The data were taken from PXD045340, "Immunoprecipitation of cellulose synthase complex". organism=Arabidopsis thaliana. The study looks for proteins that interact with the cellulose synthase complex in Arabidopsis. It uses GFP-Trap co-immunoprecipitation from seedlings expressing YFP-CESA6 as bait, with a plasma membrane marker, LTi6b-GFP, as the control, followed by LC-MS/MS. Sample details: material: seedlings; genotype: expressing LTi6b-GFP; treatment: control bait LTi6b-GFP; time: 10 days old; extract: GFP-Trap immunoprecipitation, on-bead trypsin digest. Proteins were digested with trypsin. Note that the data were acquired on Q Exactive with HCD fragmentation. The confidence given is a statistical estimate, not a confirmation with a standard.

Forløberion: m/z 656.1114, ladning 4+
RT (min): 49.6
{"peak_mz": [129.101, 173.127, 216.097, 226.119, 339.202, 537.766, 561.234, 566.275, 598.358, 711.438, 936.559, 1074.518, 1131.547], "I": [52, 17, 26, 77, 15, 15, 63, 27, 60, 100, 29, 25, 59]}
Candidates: {"KLQDILPQIISQLGPDNMDNLKK": 0.60}
Measured neutral mass: 2620.416 Da
Marked peaks:
y9 1074.52
y9^2+ 537.77
y10 1131.55
y10^2+ 566.28
b5 598.36
b6 711.44
b8 936.56
y1-18 129.10
int SQ 216.10
int PQ 226.12
int LPQ 339.20